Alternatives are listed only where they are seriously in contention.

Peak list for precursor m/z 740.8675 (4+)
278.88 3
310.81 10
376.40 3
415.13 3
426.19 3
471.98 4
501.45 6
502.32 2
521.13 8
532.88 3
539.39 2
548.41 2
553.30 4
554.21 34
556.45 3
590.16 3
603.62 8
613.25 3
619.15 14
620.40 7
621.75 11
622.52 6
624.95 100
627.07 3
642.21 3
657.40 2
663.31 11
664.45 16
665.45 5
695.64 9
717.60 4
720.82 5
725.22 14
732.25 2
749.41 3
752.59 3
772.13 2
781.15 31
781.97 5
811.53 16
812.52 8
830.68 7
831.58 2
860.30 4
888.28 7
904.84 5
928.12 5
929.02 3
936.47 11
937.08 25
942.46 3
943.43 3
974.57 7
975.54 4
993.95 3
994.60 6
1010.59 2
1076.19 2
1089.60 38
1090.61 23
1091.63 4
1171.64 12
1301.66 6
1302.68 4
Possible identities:
#1 [TMT6plex]-TVAYFYDPDVGNFHYGAGHPM[Oxidation]K[TMT6plex] [0.99]
Chemical formula: C132[13C]8H196N30[15N]2O37S | Mass error: +1.3 ppm | From protein: Histone deacetylase 3 (HDAC3, O15379) | Protein positions: 4-25 | Stretches of unproven order: T1-A3, P8-D9, H14-Y15, G16-H19, P20-M21
Peak labels:
- 310.81: y3^2
- 376.40: y1
- 501.45: b3
- 502.32: b3 M+1
- 554.21: y13^3
- 620.40: y3
- 621.75: y9^2
- 624.95: y15^3
- 663.31: y16^3
- 664.45: b4
- 665.45: b4 M+1
- 695.64: y10^2
- 752.59: y11^2
- 781.15: y12^2
- 811.53: b5
- 812.52: b5 M+1
- 830.68: y13^2
- 936.47: y15^2
- 942.46: y7
- 974.57: b6
- 975.54: b6 M+1
- 993.95: y16^2
- 1089.60: b7
- 1090.61: b7 M+1
- 1301.66: b9
- 1302.68: b9 M+1

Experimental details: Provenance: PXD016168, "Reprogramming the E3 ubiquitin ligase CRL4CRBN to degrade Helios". Organism of origin: Homo sapiens. Conditions of this sample: run type: fraction series; strain: Jurkat; material: cells; health: T-cell acute lymphoblastic leukemia cell line; time: 4 hours; tmt channels: vehicle (DMSO) x3, ALV1 1 µM, ALV2 1 µM; fraction: 11. Protein digestion was performed with trypsin. Spectra from Orbitrap Fusion Lumos, fragmentation method CID. The fragment scans are low resolution (about ±0.5 m/z).